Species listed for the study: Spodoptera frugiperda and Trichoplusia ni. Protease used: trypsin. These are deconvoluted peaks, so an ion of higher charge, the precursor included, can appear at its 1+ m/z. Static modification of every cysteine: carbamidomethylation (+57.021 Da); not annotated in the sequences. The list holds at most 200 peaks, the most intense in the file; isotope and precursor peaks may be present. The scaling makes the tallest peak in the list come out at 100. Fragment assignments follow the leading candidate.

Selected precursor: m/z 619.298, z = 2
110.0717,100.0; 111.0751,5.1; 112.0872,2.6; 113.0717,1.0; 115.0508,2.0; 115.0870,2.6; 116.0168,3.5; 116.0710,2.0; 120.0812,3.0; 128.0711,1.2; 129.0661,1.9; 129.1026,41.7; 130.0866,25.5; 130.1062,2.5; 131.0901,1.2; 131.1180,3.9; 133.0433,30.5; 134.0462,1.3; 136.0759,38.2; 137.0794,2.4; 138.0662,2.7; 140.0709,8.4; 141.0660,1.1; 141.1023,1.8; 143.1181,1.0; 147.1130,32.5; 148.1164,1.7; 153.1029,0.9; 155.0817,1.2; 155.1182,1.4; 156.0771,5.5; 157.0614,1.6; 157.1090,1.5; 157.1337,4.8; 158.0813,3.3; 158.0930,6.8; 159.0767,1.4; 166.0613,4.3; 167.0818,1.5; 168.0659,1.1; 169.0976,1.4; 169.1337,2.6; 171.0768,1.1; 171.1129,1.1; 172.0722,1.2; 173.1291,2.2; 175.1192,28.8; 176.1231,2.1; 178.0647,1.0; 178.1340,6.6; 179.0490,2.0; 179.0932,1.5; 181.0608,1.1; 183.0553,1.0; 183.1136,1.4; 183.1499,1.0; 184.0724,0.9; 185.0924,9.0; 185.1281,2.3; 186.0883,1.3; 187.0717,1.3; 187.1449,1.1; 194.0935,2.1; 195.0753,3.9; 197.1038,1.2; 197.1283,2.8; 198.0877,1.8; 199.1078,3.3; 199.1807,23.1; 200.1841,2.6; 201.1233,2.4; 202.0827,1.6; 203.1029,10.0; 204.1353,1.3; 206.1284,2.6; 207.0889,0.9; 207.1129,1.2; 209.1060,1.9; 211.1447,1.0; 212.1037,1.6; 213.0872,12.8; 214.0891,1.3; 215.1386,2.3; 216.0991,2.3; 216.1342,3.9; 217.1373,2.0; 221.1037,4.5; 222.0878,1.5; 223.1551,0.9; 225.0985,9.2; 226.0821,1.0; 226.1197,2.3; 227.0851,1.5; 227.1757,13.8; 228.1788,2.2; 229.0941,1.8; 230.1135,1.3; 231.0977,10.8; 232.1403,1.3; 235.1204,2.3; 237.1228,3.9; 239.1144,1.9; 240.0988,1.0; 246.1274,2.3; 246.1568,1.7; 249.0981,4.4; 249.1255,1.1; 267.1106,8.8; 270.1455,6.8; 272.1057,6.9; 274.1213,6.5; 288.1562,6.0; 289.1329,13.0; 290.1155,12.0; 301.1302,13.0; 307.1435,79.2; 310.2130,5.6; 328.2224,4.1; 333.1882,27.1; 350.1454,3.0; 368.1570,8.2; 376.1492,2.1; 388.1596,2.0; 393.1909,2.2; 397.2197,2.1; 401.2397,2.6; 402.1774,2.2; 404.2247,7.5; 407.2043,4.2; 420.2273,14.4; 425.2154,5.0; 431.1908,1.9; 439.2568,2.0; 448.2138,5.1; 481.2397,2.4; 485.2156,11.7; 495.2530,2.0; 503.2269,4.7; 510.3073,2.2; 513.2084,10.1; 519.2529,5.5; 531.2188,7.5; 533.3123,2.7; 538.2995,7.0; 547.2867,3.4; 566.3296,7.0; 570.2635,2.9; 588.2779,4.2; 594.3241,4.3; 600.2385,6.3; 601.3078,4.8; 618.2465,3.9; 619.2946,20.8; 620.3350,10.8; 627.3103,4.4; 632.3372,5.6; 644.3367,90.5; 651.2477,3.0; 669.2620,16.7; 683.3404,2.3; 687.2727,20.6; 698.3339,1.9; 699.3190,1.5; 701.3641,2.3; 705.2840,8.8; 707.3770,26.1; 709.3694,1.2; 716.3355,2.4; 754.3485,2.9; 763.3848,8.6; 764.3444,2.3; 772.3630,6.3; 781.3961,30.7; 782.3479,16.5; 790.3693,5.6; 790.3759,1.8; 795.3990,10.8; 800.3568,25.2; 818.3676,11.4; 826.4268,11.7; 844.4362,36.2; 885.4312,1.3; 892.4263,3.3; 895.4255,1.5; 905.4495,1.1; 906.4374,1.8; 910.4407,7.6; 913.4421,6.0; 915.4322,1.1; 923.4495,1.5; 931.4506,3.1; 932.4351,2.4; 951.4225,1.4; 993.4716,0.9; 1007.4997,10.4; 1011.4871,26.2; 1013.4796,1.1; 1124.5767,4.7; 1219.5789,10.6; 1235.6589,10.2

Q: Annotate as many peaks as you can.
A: y1 = 147.1130; y2 = 307.1435; y3 = 420.2273; y4 = 533.3123; y6 = 707.3770; y7 = 844.4362; y8 = 1007.4997; b2 = 231.0977; b4 = 531.2188; b6 = 705.2840; b7 = 818.3676; b8 = 931.4506; y1-18 = 129.1026; y1-17 = 130.0866; y2-18 = 289.1329; y2-17 = 290.1155; y7-18 = 826.4268; b2-18 = 213.0872; b3-18 = 376.1492; b4-18 = 513.2084; b5-18 = 600.2385; b6-18 = 687.2727; b7-18 = 800.3568; b8-18 = 913.4421; a2 = 203.1029; a4 = 503.2269; a7 = 790.3759; prec^2+ = 619.2946; internal SI-28 = 173.1291; internal SI-18 = 183.1136; internal HS-28 = 197.1038; internal II-28 = 199.1807; internal SI = 201.1233; internal HS-18 = 207.0889; internal HS = 225.0985; internal II = 227.1757; internal IC-28 = 246.1274; internal SSI-18 = 270.1455; internal IC = 274.1213; internal SSI = 288.1562; internal YH = 301.1302; internal YHS = 388.1596; internal SSII = 401.2397; internal TYH = 402.1774; internal HSSI = 425.2154; H immonium = 110.0717; C(cam) immonium = 133.0433; Y immonium = 136.0759; H immonium isotope = 111.0751; y1-18 isotope = 130.1062; y1-17 isotope = 131.0901; C(cam) immonium isotope = 134.0462; Y immonium isotope = 137.0794; y1 isotope = 148.1164; internal II-28 isotope = 200.1841; b2-18 isotope = 214.0891; internal II isotope = 228.1788

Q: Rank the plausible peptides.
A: ETYHSSIICK
P(correct): 0.99

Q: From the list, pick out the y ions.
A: y1, y2, y3, y4, y6, y7 and y8.

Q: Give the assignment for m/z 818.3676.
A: m/z 818.3676 corresponds to b7, i.e. the first 7 residues (ETYHSSI), charge 1+.